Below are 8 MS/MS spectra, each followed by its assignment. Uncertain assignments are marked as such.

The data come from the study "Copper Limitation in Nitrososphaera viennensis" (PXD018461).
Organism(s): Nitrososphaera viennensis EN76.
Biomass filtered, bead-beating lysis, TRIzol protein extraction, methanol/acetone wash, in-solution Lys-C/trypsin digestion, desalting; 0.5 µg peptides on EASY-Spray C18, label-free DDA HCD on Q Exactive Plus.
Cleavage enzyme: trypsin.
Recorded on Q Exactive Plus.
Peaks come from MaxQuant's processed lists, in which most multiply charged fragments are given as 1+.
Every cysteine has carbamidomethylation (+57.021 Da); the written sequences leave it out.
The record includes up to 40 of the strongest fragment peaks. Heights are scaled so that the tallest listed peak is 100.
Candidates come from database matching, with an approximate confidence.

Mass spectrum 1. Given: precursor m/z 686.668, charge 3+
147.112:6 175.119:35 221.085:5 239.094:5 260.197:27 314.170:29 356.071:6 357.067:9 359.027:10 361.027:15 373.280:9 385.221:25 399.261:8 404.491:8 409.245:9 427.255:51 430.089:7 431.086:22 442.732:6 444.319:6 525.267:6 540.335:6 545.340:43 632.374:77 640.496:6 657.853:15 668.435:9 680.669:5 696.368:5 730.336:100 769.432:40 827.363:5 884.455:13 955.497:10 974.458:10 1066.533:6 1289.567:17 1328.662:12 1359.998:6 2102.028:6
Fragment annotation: y(1) = 175.119 | y(5) = 545.340 | y(6) = 632.374 | y(7) = 769.432 | y(7)^2 = 385.221 | y(8) = 884.455 | y(8)^2 = 442.732 | y(9) = 955.497 | y(12) = 1328.662 | b(6) = 730.336 | b(8) = 974.458 | b(11) = 1289.567 | y(10)-H2O = 1066.533 | b(15)-H2O^2 = 827.363 | precursor-H2O^3 = 680.669
Possible peptides:
1. IEDRTDPFEADHSSALVR	0.90

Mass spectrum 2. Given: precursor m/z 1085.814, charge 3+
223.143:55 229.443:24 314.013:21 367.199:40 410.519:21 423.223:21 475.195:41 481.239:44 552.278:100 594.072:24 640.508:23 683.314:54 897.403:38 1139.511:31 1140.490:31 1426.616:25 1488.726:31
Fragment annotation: y(3) = 367.199 | y(4) = 481.239 | y(5) = 552.278 | y(6) = 683.314 | y(8) = 897.403 | y(11) = 1139.511 | b(4) = 475.195
Possible peptides:
1. M(+15.99)NNVDSYMNLILTDAEEFNGADVMANYGK	0.80
2. MNNVDSYM(+15.99)NLILTDAEEFNGADVMANYGK	0.10

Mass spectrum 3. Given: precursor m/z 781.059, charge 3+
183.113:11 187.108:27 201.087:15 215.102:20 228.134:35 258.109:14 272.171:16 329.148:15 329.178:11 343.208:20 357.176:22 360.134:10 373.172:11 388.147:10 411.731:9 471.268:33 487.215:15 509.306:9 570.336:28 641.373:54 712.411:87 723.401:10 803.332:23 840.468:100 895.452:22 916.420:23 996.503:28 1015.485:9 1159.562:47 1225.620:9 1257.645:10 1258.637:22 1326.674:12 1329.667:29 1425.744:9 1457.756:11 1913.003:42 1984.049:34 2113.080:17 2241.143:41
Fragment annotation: y(2) = 272.171 | y(3) = 343.208 | y(4) = 471.268 | y(5) = 570.336 | y(6) = 641.373 | y(7) = 712.411 | y(8) = 840.468 | y(12) = 1225.620 | y(13) = 1326.674 | y(14) = 1425.744 | b(2) = 215.102 | b(4) = 373.172 | b(8) = 803.332 | b(9) = 916.420 | b(10) = 1015.485 | a(2) = 187.108 | internal VQ = 228.134 | internal DNV = 329.148 | internal ACQ = 360.134 | internal TGDN = 388.147
Possible peptides:
1. DVTGACQAIVTGDNVQAAVQAPR	0.99

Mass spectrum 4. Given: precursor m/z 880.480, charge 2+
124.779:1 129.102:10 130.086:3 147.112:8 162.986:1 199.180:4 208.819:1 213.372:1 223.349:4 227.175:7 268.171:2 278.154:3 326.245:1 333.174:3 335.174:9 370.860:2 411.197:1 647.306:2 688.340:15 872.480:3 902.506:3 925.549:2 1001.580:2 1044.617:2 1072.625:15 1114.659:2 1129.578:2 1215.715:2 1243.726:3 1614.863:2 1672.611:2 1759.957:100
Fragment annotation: y(1) = 147.112 | y(2) = 278.154 | y(3) = 335.174 | y(6) = 688.340 | b(2) = 227.175 | b(3) = 326.245 | b(8) = 925.549 | b(9) = 1072.625 | y(1)-H2O = 129.102 | y(1)-NH3 = 130.086 | a(2) = 199.180 | a(9) = 1044.617 | precursor = 1759.957 | internal PQQG = 411.197
Possible peptides:
1. ILVIDRNTFPQQGMK	0.99

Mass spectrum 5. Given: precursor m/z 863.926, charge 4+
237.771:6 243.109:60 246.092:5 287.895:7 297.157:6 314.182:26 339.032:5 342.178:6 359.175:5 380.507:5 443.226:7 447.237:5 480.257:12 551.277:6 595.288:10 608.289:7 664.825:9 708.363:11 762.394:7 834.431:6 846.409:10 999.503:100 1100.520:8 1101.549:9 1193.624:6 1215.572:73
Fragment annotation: y(4) = 480.257 | y(5) = 595.288 | y(6) = 708.363 | y(9) = 999.503 | y(11) = 1215.572 | y(11)^2 = 608.289 | y(12)^2 = 664.825 | b(3) = 243.109 | b(4) = 342.178 | b(5) = 443.226 | a(4) = 314.182 | internal NM = 246.092 | internal INM = 359.175
Possible peptides:
1. GANVTLLYENEGKDYVINMIDTPGHIDFTGR	0.90

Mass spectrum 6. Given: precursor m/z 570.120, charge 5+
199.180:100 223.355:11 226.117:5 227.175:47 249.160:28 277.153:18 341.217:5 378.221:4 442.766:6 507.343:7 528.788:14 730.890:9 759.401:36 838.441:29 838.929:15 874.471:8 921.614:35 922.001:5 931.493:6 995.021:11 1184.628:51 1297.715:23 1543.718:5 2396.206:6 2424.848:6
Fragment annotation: y(7)^2 = 442.766 | y(9)^2 = 528.788 | y(10) = 1184.628 | y(11) = 1297.715 | y(12)^2 = 730.890 | y(13)^2 = 759.401 | y(15)^2 = 838.441 | y(18)^2 = 995.021 | b(2) = 227.175 | a(2) = 199.180 | internal LY-CO = 249.160 | internal LY = 277.153
Possible peptides:
1. LLLYLNKELASAGYIQGDRVHFLGR	0.90

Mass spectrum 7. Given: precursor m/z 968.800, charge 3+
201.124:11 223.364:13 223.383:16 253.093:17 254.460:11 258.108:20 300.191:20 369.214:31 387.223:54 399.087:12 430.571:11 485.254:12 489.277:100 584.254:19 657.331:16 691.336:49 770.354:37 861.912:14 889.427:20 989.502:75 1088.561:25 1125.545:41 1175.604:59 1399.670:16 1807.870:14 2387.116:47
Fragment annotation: y(4) = 489.277 | y(6) = 691.336 | y(9) = 989.502 | y(10) = 1088.561 | y(11) = 1175.604 | y(13) = 1399.670 | y(16)^2 = 861.912 | y(21)^2 = 1125.545 | y(22) = 2387.116 | b(3) = 300.191 | b(4) = 387.223 | b(7) = 770.354 | b(4)-H2O = 369.214 | internal IS = 201.124 | internal HD = 253.093
Possible peptides:
1. SVISMHDLGIEAHDSHSVNAISDNLSR	0.90

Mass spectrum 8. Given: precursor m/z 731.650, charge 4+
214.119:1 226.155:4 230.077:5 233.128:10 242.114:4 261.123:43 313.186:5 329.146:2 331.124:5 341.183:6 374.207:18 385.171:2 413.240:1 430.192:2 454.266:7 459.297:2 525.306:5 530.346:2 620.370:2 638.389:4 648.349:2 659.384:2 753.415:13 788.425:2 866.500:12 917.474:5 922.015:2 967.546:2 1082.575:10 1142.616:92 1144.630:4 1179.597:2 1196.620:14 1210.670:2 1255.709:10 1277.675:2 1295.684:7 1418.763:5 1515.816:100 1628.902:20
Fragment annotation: y(4) = 530.346 | y(5) = 659.384 | y(6) = 788.425 | y(7) = 917.474 | y(9) = 1142.616 | y(10) = 1255.709 | y(11) = 1418.763 | y(12) = 1515.816 | y(13) = 1628.902 | b(3) = 242.114 | b(4) = 341.183 | b(5) = 454.266 | b(6) = 525.306 | b(7) = 638.389 | b(8) = 753.415 | b(9) = 866.500 | b(10) = 967.546 | b(11) = 1082.575 | b(12) = 1196.620 | b(13) = 1295.684 | b(12)-NH3 = 1179.597 | b(13)-H2O = 1277.675 | a(3) = 214.119 | a(4) = 313.186 | internal PK = 226.155 | internal DN = 230.077 | internal PY-CO = 233.128 | internal PY = 261.123 | internal DNV = 329.146 | internal TDN = 331.124 | internal IPY = 374.207 | internal IALD = 413.240 | internal TDNV = 430.192
Possible peptides:
1. SPGVIALDITDNVIPYIPKEEEKVQR	0.95